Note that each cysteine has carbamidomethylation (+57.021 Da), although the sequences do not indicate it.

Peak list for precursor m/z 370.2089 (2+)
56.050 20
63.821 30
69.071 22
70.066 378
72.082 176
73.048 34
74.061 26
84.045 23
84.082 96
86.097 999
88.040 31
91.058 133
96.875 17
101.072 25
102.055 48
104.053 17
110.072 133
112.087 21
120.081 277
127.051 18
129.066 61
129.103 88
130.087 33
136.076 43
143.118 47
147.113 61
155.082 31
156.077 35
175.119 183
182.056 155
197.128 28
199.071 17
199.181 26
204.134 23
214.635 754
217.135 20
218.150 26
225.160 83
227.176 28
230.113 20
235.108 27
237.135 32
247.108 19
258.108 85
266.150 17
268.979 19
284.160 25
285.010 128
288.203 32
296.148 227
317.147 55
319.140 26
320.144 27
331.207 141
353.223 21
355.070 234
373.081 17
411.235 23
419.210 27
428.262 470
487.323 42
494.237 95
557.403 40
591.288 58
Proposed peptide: [Gln->pyro-Glu]-QSIPGVR
Probability correct: 0.75
Precursor neutral mass: 738.403 Da
Ions assigned:
56.050 20 none
63.821 30 none
69.071 22 none
70.066 378 imm(P)
72.082 176 imm(V)
73.048 34 none
74.061 26 none
84.045 23 a1
84.082 96 none
86.097 999 imm(L/I)
88.040 31 none
91.058 133 none
96.875 17 none
101.072 25 imm(Q)
102.055 48 none
104.053 17 none
110.072 133 none
112.087 21 imm(R-NH3)
120.081 277 none
127.051 18 none
129.066 61 none
129.103 88 none
130.087 33 none
136.076 43 none
143.118 47 none
147.113 61 none
155.082 31 int. PG
156.077 35 none
175.119 183 y1
182.056 155 none
197.128 28 none
199.071 17 b2
199.181 26 none
204.134 23 none
214.635 754 y4 2+
217.135 20 none
218.150 26 none
225.160 83 none
227.176 28 none
230.113 20 none
235.108 27 none
237.135 32 none
247.108 19 none
258.108 85 none
266.150 17 none
268.979 19 none
284.160 25 a3
285.010 128 none
288.203 32 none
296.148 227 none
317.147 55 none
319.140 26 none
320.144 27 none
331.207 141 y3
353.223 21 none
355.070 234 none
373.081 17 none
411.235 23 y4-NH3
419.210 27 none
428.262 470 y4
487.323 42 none
494.237 95 none
557.403 40 none
591.288 58 none

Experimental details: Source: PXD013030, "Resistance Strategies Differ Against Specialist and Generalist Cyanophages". Experimental condition: organism: Synechococcus; treatment: cyanophage infection. The digestion used trypsin. Setup: Q Exactive, HCD.